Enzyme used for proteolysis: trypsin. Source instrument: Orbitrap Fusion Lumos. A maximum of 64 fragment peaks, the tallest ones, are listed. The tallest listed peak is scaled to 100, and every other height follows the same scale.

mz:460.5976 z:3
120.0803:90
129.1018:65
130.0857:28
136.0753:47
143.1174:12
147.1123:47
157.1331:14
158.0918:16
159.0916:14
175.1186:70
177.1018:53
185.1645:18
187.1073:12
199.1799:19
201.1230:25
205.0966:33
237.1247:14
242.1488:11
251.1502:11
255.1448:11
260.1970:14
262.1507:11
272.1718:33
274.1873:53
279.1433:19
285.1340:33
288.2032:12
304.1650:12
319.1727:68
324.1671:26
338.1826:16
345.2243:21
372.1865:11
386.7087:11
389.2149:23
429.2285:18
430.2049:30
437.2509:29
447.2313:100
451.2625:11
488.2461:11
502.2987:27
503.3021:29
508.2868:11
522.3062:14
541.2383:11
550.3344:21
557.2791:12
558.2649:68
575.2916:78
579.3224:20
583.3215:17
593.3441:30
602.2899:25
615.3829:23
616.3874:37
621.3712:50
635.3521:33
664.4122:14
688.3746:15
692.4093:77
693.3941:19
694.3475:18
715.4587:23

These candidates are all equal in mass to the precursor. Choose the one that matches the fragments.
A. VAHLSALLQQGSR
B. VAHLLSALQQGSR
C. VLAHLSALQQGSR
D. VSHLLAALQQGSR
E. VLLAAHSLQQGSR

VSHLLAALQQGSR, candidate D.

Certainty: secure
Annotation:
- 158.0918: y1-NH3
- 175.1186: y1
- 187.1073: b2
- 262.1507: y2
- 279.1433: y5-H2O++
- 319.1727: y3
- 324.1671: b3
- 338.1826: int(SHL)
- 430.2049: y4-NH3
- 437.2509: b4
- 447.2313: y4
- 522.3062: b10-H2O++
- 550.3344: b5
- 557.2791: y5-H2O
- 558.2649: y5-NH3
- 575.2916: y5
- 621.3712: b6
- 664.4122: a7
- 688.3746: y6
- 692.4093: b7